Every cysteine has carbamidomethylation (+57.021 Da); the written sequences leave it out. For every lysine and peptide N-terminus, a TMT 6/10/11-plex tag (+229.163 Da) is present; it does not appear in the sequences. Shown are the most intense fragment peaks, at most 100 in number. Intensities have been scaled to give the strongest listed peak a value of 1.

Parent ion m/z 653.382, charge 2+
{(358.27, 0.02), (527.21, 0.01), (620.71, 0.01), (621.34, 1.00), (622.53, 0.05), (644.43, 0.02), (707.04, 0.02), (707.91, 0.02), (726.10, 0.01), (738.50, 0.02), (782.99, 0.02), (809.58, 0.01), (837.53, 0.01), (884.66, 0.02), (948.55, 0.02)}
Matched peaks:
- y8, 948.55
- b2, 358.27
- b7, 837.53
- b5-H2O, 621.34
- b5-H2O M+1, 622.53
ID: GAPLAVVM[Oxidation]FR
Posterior probability: 90%
Modified residues: oxidation on M8; Formula: C57[13C]4H101N14[15N]O14S; Calculated monoisotopic mass: 1304.7478 Da; Backbone bonds with an ion: 2 of 9; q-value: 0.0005; From protein: 60S ribosomal protein L8-3 (PAPYR_2809, A0ABQ8UP62); Location: 548-557; Species: Paratrimastix pyriformis; Observed mass: 1304.749 Da

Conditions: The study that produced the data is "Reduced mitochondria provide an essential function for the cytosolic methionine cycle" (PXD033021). The sample is from Paratrimastix pyriformis. The peptides result from digestion with trypsin. The instrument was Orbitrap Fusion, and the fragmentation method was CID. Fragments were measured at unit resolution, so match them within 0.5 m/z.